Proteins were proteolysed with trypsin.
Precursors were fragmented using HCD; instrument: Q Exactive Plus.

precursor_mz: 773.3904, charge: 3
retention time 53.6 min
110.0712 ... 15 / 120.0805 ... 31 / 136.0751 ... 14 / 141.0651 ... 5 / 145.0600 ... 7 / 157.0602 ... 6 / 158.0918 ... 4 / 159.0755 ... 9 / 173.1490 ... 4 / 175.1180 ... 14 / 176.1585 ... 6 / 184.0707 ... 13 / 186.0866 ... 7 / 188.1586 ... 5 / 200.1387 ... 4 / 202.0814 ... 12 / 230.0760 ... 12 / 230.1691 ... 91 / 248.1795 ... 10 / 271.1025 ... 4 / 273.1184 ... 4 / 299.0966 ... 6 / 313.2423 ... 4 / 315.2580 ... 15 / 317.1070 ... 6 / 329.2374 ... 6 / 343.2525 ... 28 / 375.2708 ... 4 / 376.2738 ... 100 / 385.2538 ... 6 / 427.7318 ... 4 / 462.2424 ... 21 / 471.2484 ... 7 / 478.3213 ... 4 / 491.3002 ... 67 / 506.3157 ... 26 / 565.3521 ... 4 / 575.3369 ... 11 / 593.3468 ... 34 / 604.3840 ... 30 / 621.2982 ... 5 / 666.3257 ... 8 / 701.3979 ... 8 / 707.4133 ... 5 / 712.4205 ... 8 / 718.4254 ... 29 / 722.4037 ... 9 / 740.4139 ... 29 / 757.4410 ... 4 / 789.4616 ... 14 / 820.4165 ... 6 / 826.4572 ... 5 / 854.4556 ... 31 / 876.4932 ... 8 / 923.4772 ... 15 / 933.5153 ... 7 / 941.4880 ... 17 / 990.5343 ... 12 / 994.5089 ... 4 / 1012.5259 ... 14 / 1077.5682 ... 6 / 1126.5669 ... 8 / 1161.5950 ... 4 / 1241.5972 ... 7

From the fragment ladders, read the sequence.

The neutral mass is 2317.149 Da for the 3+ precursor at m/z 773.3904.

y ions: C-terminus first, starting mass water plus a proton (19.018):
y1 376.2738: +357.2560 = K(+229.16)
y2 491.3002: +115.0264 = D
y3 604.3840: +113.0838 = L/I
y4 718.4254: +114.0414 = N
y5 789.4616: +71.0362 = A
y6 876.4932: +87.0316 = S
y7 933.5153: +57.0221 = G
y8 990.5343: +57.0190 = G
y9 1077.5682: +87.0339 = S
The gap from the last y ion to the whole peptide (MH+) is 1240.59, which corresponds to an unread stretch

We read the b series from the N-terminus, starting from a proton (1.007):
b1 343.2525: +342.2452 = L/I with the terminal +229.16
b2 506.3157: +163.0632 = Y
b3 593.3468: +87.0311 = S
b4 740.4139: +147.0671 = F
b5 854.4556: +114.0417 = N
b6 941.4880: +87.0324 = S
b7 1012.5259: +71.0379 = A
b8 1126.5669: +114.0410 = N
b9 1241.5972: +115.0303 = D

Answer: the peptide is [TMT6plex]-IYSFNSANDSGGSANLDK[TMT6plex], with calculated mass 2317.159 Da. The masses do not tell L from I, so that choice is not read from the ladders.

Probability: 0.99
Peaks accounted for: 376.2738 (y1), 230.1691 (intact tag), 491.3002 (y2), 593.3468 (b3), 120.0805 (immonium F), 854.4556 (b5), 604.3840 (y3), 740.4139 (b4), 718.4254 (y4), 343.2525 (b1), 506.3157 (b2), 941.4880 (b6), 315.2580 (a1), 923.4772 (b6-H2O), 789.4616 (y5), 136.0751 (immonium Y), 1012.5259 (b7), 184.0707 (internal-NS-H2O), 202.0814 (internal-NS), 990.5343 (y8), 230.0760 (internal-ND), 575.3369 (b3-H2O), 722.4037 (b4-H2O), 159.0755 (internal-SA), 1126.5669 (b8), 712.4205 (a4), 876.4932 (y6), 701.3979 (y4-NH3), 186.0866 (internal-AN), 933.5153 (y7), 145.0600 (internal-SG), 1241.5972 (b9), 1077.5682 (y9), 317.1070 (internal-NDS), 299.0966 (internal-NDS-H2O), 141.0651 (internal-SA-H2O), 826.4572 (a5), 273.1184 (internal-NSA), 994.5089 (b7-H2O), 158.0918 (internal-AN-CO), 478.3213 (a2), 565.3521 (a3)